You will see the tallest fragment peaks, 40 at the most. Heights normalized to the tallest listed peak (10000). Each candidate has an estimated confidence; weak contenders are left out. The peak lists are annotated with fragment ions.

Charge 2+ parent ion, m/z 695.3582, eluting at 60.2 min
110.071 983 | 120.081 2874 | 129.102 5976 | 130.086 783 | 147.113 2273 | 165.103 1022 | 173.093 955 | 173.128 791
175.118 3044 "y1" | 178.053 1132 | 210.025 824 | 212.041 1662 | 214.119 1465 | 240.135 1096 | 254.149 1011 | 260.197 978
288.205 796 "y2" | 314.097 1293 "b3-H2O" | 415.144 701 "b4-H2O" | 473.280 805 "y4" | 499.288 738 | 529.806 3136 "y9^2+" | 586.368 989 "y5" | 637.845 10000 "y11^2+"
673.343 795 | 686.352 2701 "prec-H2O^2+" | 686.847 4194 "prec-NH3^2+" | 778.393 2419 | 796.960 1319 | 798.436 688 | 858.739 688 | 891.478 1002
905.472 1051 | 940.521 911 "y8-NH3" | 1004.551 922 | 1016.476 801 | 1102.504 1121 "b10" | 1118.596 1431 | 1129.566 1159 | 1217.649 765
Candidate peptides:
* DSETSQRLANLR - 99%
Mods: none | Formula: C55H96N20O22 | Calculated monoisotopic mass: 1388.7008 Da | Matched intensity: 44% | Backbone bonds with an ion: 6 of 11 | Source protein: Serine hydroxymethyltransferase, mitochondrial (SHMT2, P34897) | Residues whose order the peaks leave open: S2-E3, T4-R7, A9-N10
Probable second peptide in the scan: ATVNLLGEEKKST/2 at m/z 695.38, with 173.093 b2; 499.288 b5; 778.393 y7; 798.436 b8; 891.478 y8

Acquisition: The study covers Homo sapiens and Mus musculus. Digestion protease: trypsin. Instrument for these spectra: Q Exactive.